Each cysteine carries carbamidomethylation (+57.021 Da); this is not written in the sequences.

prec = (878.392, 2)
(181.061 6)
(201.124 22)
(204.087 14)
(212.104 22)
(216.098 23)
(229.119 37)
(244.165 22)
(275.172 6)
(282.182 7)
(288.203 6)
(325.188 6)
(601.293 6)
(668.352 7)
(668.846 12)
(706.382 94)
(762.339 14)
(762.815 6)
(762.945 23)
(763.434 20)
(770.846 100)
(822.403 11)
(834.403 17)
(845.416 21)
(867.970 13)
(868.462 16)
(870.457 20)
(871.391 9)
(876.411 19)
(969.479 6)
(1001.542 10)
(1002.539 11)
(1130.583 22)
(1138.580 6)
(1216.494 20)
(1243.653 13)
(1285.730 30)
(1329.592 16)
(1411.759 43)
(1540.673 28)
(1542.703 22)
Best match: SQPNLD[Dehydrated]NCPFNDQPK
Reliability: low
Neutral mass: 1754.769 Da
Fragment annotation: 216.098 [b2]; 244.165 [y2]; 325.188 [int(PNL)]; 601.293 [y5]; 762.339 [y13-NH3^2]; 770.846 [y13^2]; 845.416 [y7]; 1216.494 [y10]; 1329.592 [y11]; 1540.673 [y13]

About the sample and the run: Sample from Homo sapiens. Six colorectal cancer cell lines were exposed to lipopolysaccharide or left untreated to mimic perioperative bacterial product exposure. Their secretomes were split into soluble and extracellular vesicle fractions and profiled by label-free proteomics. Proteins were proteolysed with trypsin. Fragmentation: HCD; instrument: Q Exactive.